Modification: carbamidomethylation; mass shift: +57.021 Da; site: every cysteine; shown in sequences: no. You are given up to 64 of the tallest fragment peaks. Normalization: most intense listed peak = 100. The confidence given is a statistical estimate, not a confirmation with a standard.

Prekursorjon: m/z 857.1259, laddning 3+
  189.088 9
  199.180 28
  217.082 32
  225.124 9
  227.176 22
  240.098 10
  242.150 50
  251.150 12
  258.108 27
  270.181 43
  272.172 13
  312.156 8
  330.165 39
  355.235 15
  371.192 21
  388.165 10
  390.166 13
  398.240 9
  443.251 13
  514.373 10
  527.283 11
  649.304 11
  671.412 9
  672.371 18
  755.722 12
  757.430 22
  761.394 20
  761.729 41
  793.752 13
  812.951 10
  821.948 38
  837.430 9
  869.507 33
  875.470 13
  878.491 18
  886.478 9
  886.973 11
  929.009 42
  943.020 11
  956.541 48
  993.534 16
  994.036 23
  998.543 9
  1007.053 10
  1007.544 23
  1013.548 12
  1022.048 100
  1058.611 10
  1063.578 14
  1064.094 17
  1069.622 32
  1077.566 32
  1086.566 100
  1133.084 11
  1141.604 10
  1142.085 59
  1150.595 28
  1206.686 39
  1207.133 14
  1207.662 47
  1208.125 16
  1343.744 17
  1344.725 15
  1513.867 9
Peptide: (carb)-LLQEGETIEGLHHLSPEELLLR [more likely than not, 65%]
What each peak is:
199.180 internal LL-CO
227.176 internal LL
240.098 internal QE-H2O
242.150 internal LQ
251.150 internal LH
258.108 internal QE
270.181 b2
371.192 internal LQE
398.240 b3
514.373 y4
527.283 b4
672.371 y11 2+
757.430 y13 2+
812.951 y14-H2O 2+
821.948 y14 2+
869.507 y7
878.491 y15 2+
929.009 y16 2+
956.541 y8
993.534 y17 2+
994.036 y17 2+ 13C
1022.048 y18 2+
1069.622 y9
1077.566 y19-H2O 2+
1086.566 y19 2+
1133.084 b20-NH3 2+
1142.085 y20-NH3 2+
1150.595 y20 2+
1206.686 y10
1207.133 y21 2+
1343.744 y11

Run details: Material from Nematostella vectensis was analysed. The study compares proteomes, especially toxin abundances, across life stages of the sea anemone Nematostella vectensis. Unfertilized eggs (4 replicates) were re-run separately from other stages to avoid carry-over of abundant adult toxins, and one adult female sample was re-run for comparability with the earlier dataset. enzyme=trypsin. Instrument used: Q Exactive. Fragmentation used: HCD.